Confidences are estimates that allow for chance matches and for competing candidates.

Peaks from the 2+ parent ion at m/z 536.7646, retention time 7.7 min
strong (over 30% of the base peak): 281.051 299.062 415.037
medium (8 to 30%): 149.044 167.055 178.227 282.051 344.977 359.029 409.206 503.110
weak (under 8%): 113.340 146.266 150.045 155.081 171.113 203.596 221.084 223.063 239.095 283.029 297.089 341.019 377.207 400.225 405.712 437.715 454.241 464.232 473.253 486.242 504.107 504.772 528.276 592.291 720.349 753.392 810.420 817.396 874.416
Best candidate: TPGPGAQAAM[+15.9949]R
Posterior probability: 90%
Mods: oxidation on M10 | Chemical formula: C43H73N15O15S | Calculated monoisotopic mass: 1071.5131 Da | Share of listed intensity explained: 14% | Backbone bonds with an ion: 6 of 10 | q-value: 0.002
Peaks accounted for:
* 171.113 = a2
* 377.207 = y8-CH4SO 2+
* 409.206 = y8 2+
* 437.715 = y9 2+
* 454.241 = y10-CH4SO 2+
* 464.232 = y4
* 486.242 = y10 2+
* 592.291 = y5
* 720.349 = y7
* 810.420 = y9-CH4SO
* 817.396 = y8
* 874.416 = y9

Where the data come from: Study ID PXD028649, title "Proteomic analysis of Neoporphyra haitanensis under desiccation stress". The analysed material came from Pyropia haitanensis. Conditions of this sample: material: thalli; treatment: desiccation to 5% relative water content. The digesting enzyme was trypsin. Mass spectrometer: Orbitrap Fusion Lumos. Fragmentation method: HCD.